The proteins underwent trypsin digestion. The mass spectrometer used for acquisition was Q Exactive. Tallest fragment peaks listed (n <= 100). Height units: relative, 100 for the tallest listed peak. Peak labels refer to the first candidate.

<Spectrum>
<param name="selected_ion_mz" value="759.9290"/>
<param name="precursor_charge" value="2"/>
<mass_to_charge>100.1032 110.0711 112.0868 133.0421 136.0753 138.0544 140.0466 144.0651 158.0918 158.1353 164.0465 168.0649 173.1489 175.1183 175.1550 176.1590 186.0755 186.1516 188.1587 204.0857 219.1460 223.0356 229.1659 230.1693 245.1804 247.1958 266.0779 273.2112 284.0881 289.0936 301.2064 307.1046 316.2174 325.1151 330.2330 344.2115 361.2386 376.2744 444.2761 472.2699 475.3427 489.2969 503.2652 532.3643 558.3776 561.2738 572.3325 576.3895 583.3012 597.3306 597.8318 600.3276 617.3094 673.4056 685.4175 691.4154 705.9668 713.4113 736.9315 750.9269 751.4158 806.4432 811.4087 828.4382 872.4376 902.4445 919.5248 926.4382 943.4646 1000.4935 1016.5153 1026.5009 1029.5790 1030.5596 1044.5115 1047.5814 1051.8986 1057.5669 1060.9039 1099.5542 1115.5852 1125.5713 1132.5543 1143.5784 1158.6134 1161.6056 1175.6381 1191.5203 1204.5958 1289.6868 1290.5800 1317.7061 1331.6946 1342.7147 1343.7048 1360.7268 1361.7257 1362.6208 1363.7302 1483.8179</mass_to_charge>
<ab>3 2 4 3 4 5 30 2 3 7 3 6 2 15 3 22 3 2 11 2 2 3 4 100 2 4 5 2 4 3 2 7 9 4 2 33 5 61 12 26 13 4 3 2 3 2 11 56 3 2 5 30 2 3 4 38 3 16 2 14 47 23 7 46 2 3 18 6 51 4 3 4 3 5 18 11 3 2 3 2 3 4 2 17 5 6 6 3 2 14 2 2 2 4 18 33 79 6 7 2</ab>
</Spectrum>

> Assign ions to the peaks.
- 376.27: y1
- 475.34: y2
- 576.39: y3
- 691.42: y4
- 806.44: y5
- 919.52: y6
- 1047.58: y7
- 1175.64: y8
- 344.21: b1
- 472.27: b2
- 600.33: b3
- 713.41: b4
- 828.44: b5
- 943.46: b6
- 1044.51: b7
- 1143.58: b8
- 558.38: y3-18
- 673.41: y4-18
- 1029.58: y7-18
- 1030.56: y7-17
- 1158.61: y8-17
- 583.30: b3-17
- 811.41: b5-17
- 926.44: b6-17
- 1026.50: b7-18
- 1125.57: b8-18
- 316.22: a1
- 444.28: a2
- 572.33: a3
- 685.42: a4
- 1016.52: a7
- 1115.59: a8
- 750.93: parent-18^2+
- 751.42: parent-17^2+
- 230.17: tag ion

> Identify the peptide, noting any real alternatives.
(+229.16)-NQQLDDTVK(+229.16)
Match probability: 0.99
Other candidates: none

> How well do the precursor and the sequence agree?
The expected m/z is 759.9300, making the error -1.4 ppm.

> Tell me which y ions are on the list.
y1, y2, y3, y4, y5, y6, y7 and y8.

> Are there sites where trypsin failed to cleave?
Zero.

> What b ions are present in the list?
b1, b2, b3, b4, b5, b6, b7 and b8.